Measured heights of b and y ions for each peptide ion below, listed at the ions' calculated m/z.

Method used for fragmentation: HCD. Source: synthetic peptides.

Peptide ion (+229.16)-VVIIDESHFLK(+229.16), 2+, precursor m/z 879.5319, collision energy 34
(329.239 940) "b1"
(376.276 770) "y1"
(428.307 1000) "b2"
(489.360 480) "y2"
(541.391 860) "b3"
(561.821 130) "b8^2"
(609.340 50) "y8^2"
(635.356 100) "b9^2"
(636.428 500) "y3"
(654.475 390) "b4"
(665.882 60) "y9^2"
(691.898 60) "b10^2"
(715.416 130) "y10^2"
(769.502 700) "b5"
(773.487 300) "y4"
(860.519 370) "y5"
(898.545 330) "b6"
(985.577 260) "b7"
(989.562 460) "y6"
(1104.589 480) "y7"
(1122.636 170) "b8"
(1217.673 370) "y8"
(1269.704 220) "b9"
(1330.757 380) "y9"
(1382.788 140) "b10"
(1429.825 370) "y10"

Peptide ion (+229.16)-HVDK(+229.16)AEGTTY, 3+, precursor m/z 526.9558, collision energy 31
(182.081 530) "y1"
(184.118 10) "b1^2"
(283.129 360) "y2"
(291.166 90) "b3^2"
(367.229 190) "b1"
(466.298 60) "b2"
(469.795 250) "b4^2"
(505.313 320) "b5^2"
(569.835 800) "b6^2"
(581.324 190) "b3"
(598.345 900) "b7^2"
(648.869 1000) "b8^2"
(699.393 390) "b9^2"
(998.536 20) "y7"

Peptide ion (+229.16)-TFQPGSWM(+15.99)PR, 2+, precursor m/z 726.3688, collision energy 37
(175.119 120) "y1"
(272.172 280) "y2"
(331.218 480) "b1"
(419.207 20) "y3"
(478.286 420) "b2"
(606.345 1000) "b3"
(703.398 20) "b4"
(749.340 20) "y6"
(760.419 140) "b5"
(846.393 110) "y7"
(847.451 400) "b6"
(974.451 20) "y8"
(1033.530 160) "b7"
(1121.520 30) "y9"
(1180.566 20) "b8"
(1277.619 10) "b9"